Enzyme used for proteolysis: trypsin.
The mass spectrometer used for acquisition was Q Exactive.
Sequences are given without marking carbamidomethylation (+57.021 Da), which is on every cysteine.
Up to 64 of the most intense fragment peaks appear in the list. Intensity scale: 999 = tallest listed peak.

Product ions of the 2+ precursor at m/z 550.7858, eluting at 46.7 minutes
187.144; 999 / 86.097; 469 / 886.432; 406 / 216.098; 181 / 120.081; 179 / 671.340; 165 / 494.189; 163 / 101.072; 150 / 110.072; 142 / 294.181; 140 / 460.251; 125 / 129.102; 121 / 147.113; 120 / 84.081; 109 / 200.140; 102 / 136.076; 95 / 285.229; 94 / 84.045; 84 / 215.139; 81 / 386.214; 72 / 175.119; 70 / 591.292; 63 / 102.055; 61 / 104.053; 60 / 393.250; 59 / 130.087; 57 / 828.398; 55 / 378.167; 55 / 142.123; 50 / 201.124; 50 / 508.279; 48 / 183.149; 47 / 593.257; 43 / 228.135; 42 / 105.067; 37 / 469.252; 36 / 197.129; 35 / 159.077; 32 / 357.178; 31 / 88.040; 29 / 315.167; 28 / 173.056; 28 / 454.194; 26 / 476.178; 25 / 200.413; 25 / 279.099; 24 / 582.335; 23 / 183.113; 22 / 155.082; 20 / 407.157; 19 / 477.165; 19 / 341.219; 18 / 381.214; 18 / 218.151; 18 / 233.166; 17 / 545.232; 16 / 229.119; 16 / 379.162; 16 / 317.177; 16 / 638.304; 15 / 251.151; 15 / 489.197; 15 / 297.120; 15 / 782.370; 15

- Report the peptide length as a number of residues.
  Peptide length = 9 residues.

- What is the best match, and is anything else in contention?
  {"TISQYDVFK": "high"}

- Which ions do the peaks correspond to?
  imm Q-NH3	84.045
imm K-NH3	84.081
imm L/I	86.097
imm D	88.040
imm Q	101.072
imm F	120.081
y1-H2O	129.102
y1-NH3	130.087
imm Y	136.076
y1	147.113
int. IS-H2O	183.113
a2	187.144
b2-H2O	197.129
int. IS	201.124
b2	215.139
int. SQ	216.098
int. YD	279.099
y2	294.181
int. YDV	378.167
int. SQY	379.162
y3	393.250
int. QYD	407.157
int. SQYD	494.189
y4	508.279
y5	671.340
y6-NH3	782.370
y7	886.432

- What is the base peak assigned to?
  That's a2 at m/z 187.144, in other words the first 2 residues (TI), charge 1+, minus CO.